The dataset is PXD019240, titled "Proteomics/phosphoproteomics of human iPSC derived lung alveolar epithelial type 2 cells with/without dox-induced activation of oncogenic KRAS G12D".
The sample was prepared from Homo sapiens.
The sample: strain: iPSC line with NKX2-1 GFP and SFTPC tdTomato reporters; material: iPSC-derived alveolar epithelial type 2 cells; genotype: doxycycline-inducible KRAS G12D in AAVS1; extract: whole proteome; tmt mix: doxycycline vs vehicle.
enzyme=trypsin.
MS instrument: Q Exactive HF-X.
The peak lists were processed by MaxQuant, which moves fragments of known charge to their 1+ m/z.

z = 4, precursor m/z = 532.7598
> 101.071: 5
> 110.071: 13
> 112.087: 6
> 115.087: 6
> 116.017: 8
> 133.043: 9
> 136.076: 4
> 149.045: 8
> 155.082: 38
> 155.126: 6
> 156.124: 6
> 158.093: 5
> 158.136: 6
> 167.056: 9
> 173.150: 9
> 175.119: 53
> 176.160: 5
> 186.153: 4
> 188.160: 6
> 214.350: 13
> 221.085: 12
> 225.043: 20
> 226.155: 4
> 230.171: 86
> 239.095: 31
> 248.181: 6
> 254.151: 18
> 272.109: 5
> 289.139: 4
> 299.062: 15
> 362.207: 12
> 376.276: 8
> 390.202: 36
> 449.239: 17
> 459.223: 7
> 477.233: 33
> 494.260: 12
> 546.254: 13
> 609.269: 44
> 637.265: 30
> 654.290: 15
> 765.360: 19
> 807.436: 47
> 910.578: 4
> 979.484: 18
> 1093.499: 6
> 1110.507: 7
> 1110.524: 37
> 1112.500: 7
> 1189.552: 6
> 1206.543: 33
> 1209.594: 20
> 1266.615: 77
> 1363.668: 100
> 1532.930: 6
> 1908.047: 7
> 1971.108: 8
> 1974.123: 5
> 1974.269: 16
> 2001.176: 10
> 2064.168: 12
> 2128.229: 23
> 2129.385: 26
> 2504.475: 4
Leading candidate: C[+57.0215]SC[+57.0215]K[+229.1629]PGVMGDK[+229.1629]C[+57.0215]DR (prob. 0.99)
Mods: carbamidomethylation on C1, carbamidomethylation on C3, a TMT 6/10/11-plex tag on K4, a TMT 6/10/11-plex tag on K11 and carbamidomethylation on C12 | Monoisotopic mass: 2127.0099 Da | Precursor error: +0.1 ppm | From protein: Laminin subunit gamma-1 (LAMC1, P11047) | Location: 416-429 | Protein's organism: Homo sapiens | Order not fixed by the main ion series: C1-K4, G9-D10, K11-D13
Fragment matches: imm(R-NH3) = 112.087, a1 = 133.043, y1-NH3 = 158.093, y1 = 175.119, cleaved tag = 230.171, internal-PGV = 254.151, b4 = 765.360, y4 = 807.436, y6 = 979.484, y7-NH3 = 1093.499, y7 = 1110.524, y8 = 1209.594, y9 = 1266.615, y10 = 1363.668